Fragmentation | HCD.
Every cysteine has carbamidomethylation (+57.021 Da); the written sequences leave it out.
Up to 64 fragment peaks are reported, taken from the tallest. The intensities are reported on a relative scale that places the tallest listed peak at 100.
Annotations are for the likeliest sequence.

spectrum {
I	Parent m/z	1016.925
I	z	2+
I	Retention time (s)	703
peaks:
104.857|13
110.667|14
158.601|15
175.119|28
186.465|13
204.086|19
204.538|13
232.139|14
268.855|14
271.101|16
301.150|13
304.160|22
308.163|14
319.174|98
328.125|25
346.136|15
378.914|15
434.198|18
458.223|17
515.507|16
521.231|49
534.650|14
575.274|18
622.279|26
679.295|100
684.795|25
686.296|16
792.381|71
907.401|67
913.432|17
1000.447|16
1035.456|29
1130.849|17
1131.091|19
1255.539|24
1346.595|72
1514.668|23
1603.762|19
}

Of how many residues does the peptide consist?
It contains 23 residues.

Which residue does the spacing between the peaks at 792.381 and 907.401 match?
A gap of 115.020 fits aspartate (D), residue mass 115.027.

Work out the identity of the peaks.
- y1, 175.119
- y2, 232.139
- b4-H2O, 271.101
- y3, 319.174
- b5-H2O, 328.125
- b5, 346.136
- y4, 434.198
- y5, 521.231
- y6, 622.279
- y7, 679.295
- y8, 792.381
- y9, 907.401
- y10, 1035.456
- y12, 1255.539

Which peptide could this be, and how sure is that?
- SGSGGSSGGGSGYQDLGTSDSGR: almost certain

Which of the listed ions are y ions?
y1, y2, y3, y4, y5, y6, y7, y8, y9, y10 and y12.

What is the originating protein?
Leucine zipper putative tumor suppressor 3 (LZTS3, O60299), residues 258 to 280.

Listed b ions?
b5.

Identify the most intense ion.
The ion y7 gives the peak at m/z 679.295; it corresponds to the last 7 residues (GTSDSGR), charge 1+.